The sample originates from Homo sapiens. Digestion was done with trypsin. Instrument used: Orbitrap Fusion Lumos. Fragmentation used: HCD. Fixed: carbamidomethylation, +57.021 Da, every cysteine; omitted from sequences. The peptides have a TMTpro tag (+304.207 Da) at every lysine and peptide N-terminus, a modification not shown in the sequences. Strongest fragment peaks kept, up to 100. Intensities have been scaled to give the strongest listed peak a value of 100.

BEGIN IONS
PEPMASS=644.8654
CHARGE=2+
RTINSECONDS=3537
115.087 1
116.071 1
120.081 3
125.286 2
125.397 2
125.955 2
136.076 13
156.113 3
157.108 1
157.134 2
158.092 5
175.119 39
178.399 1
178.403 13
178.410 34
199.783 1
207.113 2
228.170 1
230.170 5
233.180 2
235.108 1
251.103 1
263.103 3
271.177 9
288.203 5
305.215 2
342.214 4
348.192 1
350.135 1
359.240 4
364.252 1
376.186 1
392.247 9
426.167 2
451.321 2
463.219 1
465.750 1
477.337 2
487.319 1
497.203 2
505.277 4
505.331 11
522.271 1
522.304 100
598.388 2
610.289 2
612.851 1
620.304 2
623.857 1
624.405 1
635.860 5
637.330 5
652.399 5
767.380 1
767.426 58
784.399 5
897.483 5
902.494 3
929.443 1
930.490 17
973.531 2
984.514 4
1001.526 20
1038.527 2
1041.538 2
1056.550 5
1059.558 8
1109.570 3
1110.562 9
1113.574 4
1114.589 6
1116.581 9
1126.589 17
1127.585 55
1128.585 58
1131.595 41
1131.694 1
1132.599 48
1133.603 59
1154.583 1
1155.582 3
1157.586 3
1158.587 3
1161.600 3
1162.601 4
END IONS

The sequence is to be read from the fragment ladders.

In neutral form, the 2+ precursor at m/z 644.8654 has a mass of 1287.716 Da.

y ions: C-terminus first, starting mass water plus a proton (19.018):
y1 175.119: +156.101 = R
y2 288.203: +113.084 = L/I
y3 359.240: +71.037 = A
y4 522.304: +163.064 = Y
y5 637.330: +115.026 = D
y6 784.399: +147.069 = F
y7 897.483: +113.084 = L/I
Last y ion to whole peptide (MH+): 391.24 = S with the terminal +304.21

The b ions, taken from the N-terminus, build up from a proton (1.007):
b1 392.247: +391.240 = S with the terminal +304.21
b2 505.331: +113.084 = L/I
b3 652.399: +147.068 = F
b4 767.426: +115.027 = D
b5 930.490: +163.064 = Y
b6 1001.526: +71.036 = A
Interval from the last b ion to the full peptide (MH+ less H2O): 269.19 = a gap that could be L/I + R

The matched peptide is SIFDYALR, calculated mass 1287.715 Da. Caveat: nothing in these steps tells L from I.

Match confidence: 0.99
Ion assignments: imm. F at 120.081, imm. Y at 136.076, y(1)-H2O at 157.108, y(1)-NH3 at 158.092, y(1) at 175.119, internal-YA-CO at 207.113, internal-YA at 235.108, internal-FD at 263.103, y(2)-NH3 at 271.177, y(2) at 288.203, cleaved tag at 305.215, y(3)-NH3 at 342.214, internal-YAL at 348.192, internal-DYA at 350.135, y(3) at 359.240, a(1) at 364.252, internal-IFD at 376.186, b(1) at 392.247, internal-FDY at 426.167, internal-DYAL at 463.219, a(2) at 477.337, b(2)-H2O at 487.319, internal-FDYA at 497.203, y(4)-NH3 at 505.277, b(2) at 505.331, y(4) at 522.304, y(5)-NH3 at 620.304, a(3) at 624.405, p-H2O++ at 635.860, y(5) at 637.330, b(3) at 652.399, y(6)-NH3 at 767.380, b(4) at 767.426, y(6) at 784.399, y(7) at 897.483, a(5) at 902.494, b(5) at 930.490, a(6) at 973.531, b(6) at 1001.526